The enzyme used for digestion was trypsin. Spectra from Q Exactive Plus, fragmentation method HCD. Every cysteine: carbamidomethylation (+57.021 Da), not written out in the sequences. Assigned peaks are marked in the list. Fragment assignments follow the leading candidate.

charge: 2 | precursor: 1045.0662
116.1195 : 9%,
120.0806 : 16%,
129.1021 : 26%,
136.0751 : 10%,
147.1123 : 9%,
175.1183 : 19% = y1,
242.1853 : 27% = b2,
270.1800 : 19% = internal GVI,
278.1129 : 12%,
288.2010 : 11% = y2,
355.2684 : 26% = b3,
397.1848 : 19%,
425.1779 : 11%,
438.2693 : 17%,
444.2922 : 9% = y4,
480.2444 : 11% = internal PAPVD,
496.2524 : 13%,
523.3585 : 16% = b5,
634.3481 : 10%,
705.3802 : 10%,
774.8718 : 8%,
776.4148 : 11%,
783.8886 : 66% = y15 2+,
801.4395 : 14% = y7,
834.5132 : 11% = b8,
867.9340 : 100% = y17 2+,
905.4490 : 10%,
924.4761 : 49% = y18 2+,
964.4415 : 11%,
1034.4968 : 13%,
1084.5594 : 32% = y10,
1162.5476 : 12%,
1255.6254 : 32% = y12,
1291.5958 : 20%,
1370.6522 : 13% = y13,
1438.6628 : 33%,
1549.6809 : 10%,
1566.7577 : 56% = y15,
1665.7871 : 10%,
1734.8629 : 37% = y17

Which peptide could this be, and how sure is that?
LKLPAPVDGNPADEVEGVIR
Match probability: 99%
Probable second peptide in the scan: GYGFVQFEQEEAASSAIEK, 2+, precursor 1045.49. Ions: y1 = 147.11, b3 = 278.11, b4 = 425.18, y7 = 705.38, y8 = 776.41, y9 = 905.45, y10 = 1034.50, y11 = 1162.55, y12 = 1291.60, y13 = 1438.66, y15 = 1665.79